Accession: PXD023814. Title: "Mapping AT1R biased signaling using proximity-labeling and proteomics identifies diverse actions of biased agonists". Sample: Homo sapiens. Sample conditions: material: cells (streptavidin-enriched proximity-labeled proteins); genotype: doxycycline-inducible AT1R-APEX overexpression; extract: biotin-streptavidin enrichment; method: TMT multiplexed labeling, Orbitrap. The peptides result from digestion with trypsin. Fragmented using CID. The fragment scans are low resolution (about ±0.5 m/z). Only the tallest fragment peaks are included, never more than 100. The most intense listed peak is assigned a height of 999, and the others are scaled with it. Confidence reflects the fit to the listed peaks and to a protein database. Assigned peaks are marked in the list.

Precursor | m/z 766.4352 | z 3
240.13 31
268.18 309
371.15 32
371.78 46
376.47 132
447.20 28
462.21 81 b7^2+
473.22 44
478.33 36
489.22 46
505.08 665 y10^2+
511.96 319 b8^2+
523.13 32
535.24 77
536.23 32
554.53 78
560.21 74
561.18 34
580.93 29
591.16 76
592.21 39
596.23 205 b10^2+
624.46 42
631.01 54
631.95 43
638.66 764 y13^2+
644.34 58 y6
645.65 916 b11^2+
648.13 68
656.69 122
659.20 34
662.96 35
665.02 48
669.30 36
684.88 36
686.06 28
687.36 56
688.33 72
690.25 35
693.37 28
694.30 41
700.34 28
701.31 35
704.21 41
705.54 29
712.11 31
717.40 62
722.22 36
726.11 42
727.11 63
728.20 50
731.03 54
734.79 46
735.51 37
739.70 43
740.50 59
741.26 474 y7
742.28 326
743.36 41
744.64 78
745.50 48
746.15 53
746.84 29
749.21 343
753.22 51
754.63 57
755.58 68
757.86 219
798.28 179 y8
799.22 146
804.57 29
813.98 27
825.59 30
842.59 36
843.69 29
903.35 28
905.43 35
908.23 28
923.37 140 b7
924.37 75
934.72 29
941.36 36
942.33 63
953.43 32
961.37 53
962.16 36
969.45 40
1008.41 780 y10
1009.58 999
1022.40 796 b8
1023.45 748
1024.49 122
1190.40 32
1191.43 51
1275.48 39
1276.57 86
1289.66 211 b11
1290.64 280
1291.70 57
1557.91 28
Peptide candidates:
1) (tmt)-PSPTDPVVPAVPIGPPPAGFR | very high, 99%
Molecular formula: C105[13C]4H170N25[15N]O28 | Calculated monoisotopic mass: 2296.2782 Da | Error: +2.4 ppm | Explained intensity: 44% | Backbone bonds with an ion: 7 of 20 | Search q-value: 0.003 | From protein: Pyruvate carboxylase, mitochondrial (PC, P11498) | Protein's organism: Homo sapiens | Observed mass: 2296.284 Da | Termini: one end was not made by the enzyme | Order not fixed by the main ion series: P1-V7, P9-A10, P12-I13, P16-R21